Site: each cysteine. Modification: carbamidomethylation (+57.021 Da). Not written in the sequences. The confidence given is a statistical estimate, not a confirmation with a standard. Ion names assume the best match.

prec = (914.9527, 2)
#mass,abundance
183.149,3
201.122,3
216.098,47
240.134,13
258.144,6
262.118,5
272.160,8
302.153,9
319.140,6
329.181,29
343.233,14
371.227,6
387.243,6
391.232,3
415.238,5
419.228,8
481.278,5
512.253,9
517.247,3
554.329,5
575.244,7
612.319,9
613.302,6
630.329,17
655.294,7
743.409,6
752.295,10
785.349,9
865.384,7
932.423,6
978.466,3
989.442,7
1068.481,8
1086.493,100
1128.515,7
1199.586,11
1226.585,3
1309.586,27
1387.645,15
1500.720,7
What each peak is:
  512.253 y4
  785.349 y7
  932.423 y8
  989.442 y9
  1086.493 y10
  1199.586 y11
  1387.645 y13
  1500.720 y14
  216.098 b2
  329.181 b3
  630.329 b6
  743.409 b7
  1068.481 y10-H2O
  481.278 b5-H2O
  612.319 b6-H2O
  613.302 b6-NH3
  262.118 GFG internal
  302.153 LGM internal
  415.238 ILGM internal
  575.244 PGFGTD internal
Best candidate: SQILGMIPGFGTDFMSK
Confidence in the match: almost certain
Elemental formula: C82H129N19O24S2
Mass error: +0.5 ppm
Explained intensity: 68%
Bond coverage: 9 of 16
Neutral mass: 1827.891 Da
Residues whose order the peaks leave open: S1-Q2, G5-M6, G11-D13, F14-K17

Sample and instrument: Species of origin: Homo sapiens. Conditions of this sample: material: peripheral blood mononuclear cell nuclear extract; treatment: none (nuclear proteome); extract: nuclear extract, FASP digest; method: label-free, SAX fractionation; fraction: SAX pH 4. Fragmented by HCD.